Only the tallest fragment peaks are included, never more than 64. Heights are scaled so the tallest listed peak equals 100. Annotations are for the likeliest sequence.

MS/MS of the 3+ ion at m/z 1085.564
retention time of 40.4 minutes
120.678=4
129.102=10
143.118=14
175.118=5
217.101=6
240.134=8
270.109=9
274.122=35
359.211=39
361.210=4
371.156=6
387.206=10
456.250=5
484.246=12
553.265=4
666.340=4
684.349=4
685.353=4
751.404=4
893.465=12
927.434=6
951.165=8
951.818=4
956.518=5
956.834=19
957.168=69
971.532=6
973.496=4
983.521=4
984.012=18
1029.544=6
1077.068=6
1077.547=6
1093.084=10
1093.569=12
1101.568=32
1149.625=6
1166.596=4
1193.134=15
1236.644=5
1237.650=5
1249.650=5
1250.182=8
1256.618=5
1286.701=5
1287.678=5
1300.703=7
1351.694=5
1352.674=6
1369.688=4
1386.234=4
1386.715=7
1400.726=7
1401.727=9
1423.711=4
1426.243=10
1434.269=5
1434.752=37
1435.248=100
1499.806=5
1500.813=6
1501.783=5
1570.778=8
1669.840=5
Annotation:
| m/z | ion |
|---|---|
| 175.12 | y1 |
| 1101.57 | y9 |
| 1286.70 | y11 |
| 1401.73 | y12 |
| 1500.81 | y13 |
| 971.53 | y17++ |
| 1093.08 | y19++ |
| 1149.63 | y20++ |
| 1193.13 | y21++ |
| 1249.65 | y22++ |
| 1386.23 | y25++ |
| 1434.75 | y26++ |
| 217.10 | b2 |
| 274.12 | b3 |
| 387.21 | b4 |
| 1077.55 | b21++ |
| 1369.69 | b26++ |
| 1426.24 | y26-NH3++ |
| 359.21 | a4 |
| 270.11 | internal-PGD |
| 371.16 | internal-PGDT |
| 484.25 | internal-PGDTL |
| 1435.25 | y26++ M+1 |
First choice: LCGIPGDTLSIQDSQLIVN[Deamidated]GKPATEWTIQR
Posterior probability: 0.55
Other contenders: LCGIPGDTLSIQDSQ[Deamidated]LIVNGKPATEWTIQR (0.20)
The peaks do not settle the modification site.
Measured neutral mass: 3253.670 Da

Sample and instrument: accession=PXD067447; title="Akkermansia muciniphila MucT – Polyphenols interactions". The biological source of the sample is Akkermansia muciniphila ATCC BAA-835. The sample: strain: MucT (ATCC BAA-835); material: cells; medium: basal medium; treatment: vehicle control; time: 21 h. Proteolysis was carried out with trypsin. The instrument was Orbitrap Exploris 480, and the fragmentation method was HCD.